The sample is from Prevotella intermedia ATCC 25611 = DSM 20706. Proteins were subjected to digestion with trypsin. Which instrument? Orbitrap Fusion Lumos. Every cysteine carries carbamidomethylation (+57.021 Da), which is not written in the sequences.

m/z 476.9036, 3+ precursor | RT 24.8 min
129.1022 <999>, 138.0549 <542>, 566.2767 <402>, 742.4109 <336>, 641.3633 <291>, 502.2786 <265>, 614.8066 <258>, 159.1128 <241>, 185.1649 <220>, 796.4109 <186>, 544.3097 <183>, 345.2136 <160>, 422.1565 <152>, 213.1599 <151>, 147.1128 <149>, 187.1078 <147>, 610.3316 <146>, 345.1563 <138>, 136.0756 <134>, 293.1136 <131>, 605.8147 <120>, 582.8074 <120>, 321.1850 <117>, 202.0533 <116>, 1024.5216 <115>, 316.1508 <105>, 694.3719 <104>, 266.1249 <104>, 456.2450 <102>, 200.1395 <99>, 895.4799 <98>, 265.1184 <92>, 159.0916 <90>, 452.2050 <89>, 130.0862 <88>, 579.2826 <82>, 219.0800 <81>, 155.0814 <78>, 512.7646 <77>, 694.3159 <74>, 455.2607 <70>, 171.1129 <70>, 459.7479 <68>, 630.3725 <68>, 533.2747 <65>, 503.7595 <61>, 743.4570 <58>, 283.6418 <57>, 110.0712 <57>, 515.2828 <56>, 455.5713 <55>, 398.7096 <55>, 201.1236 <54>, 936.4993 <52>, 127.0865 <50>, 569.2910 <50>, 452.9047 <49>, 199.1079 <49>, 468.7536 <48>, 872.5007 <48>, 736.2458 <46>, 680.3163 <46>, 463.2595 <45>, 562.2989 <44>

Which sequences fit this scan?
AM[Oxidation]SVEVWHQPTK (confident, 99%)

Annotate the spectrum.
{"129.1022": "y1-H2O+", "796.4109": "y6+", "345.2136": "y3+", "147.1128": "y1+", "610.3316": "y5+", "605.8147": "y10++", "1024.5216": "y8+", "456.2450": "y4-NH3+", "895.4799": "y7+", "159.0916": "imm W", "130.0862": "y1-NH3+", "219.0800": "b2+", "155.0814": "b2-CH4SO+", "512.7646": "y8++", "455.2607": "y4-H2O+", "503.7595": "y8-H2O++", "110.0712": "imm H", "455.5713": "prec-CH4SO+++", "398.7096": "y6++", "569.2910": "b6-CH4SO+", "562.2989": "y9++"}